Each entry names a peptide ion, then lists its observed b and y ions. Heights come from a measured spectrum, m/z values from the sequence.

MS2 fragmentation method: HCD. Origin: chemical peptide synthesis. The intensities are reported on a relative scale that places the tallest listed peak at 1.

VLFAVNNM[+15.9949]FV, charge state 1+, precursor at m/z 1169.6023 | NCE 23
412.190 0.142 = y(3), 431.265 0.243 = b(4), 526.233 0.286 = y(4)
530.334 0.324 = b(5), 640.276 1.000 = y(5), 644.377 0.275 = b(6)
739.344 0.569 = y(6), 758.420 0.444 = b(7), 810.381 0.488 = y(7)
905.455 0.972 = b(8), 957.450 0.477 = y(8), 1052.523 0.823 = b(9)
1070.534 0.077 = y(9)

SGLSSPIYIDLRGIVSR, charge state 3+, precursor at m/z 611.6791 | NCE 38
145.061 0.066 = b(2), 175.119 0.171 = y(1), 258.145 0.173 = b(3)
262.151 0.028 = y(2), 344.217 0.007 = y(6)++, 345.177 0.047 = b(4)
361.219 0.025 = y(3), 400.759 0.965 = y(7)++, 432.209 0.016 = b(5)
458.272 0.046 = y(8)++, 474.303 0.009 = y(4), 514.814 0.056 = y(9)++
531.325 0.123 = y(5), 596.346 0.296 = y(10)++, 652.888 0.163 = y(11)++
687.426 0.005 = y(6), 701.414 1.000 = y(12)++, 736.909 0.007 = b(14)++
744.930 0.417 = y(13)++, 788.446 0.847 = y(14)++, 800.510 0.080 = y(7)
844.988 0.059 = y(15)++, 873.499 0.033 = y(16)++, 915.537 0.028 = y(8)
1028.621 0.021 = y(9), 1191.684 0.009 = y(10)

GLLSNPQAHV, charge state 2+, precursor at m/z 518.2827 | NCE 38
118.086 0.011 = y(1), 171.113 0.412 = b(2), 255.145 0.814 = y(2)
276.150 0.082 = y(5)++, 284.197 0.095 = b(3), 326.182 0.446 = y(3)
333.172 0.008 = y(6)++, 371.229 0.034 = b(4), 454.241 0.074 = y(4)
551.294 1.000 = y(5), 582.325 0.006 = b(6), 665.337 0.170 = y(6)
752.369 0.352 = y(7), 865.453 0.109 = y(8)

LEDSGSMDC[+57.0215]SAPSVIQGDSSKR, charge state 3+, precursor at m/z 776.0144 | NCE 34
175.119 0.497 = y(1), 243.134 0.241 = b(2), 358.161 0.124 = b(3)
477.278 0.250 = y(4), 587.315 0.270 = y(11)++, 592.305 0.088 = y(5)
649.326 0.436 = y(6), 777.385 0.554 = y(7), 890.469 0.500 = y(8)
941.425 0.124 = y(18)++, 984.941 0.113 = y(19)++, 1076.569 0.166 = y(10)
1173.622 1.000 = y(11), 1244.659 0.162 = y(12), 1331.691 0.153 = y(13)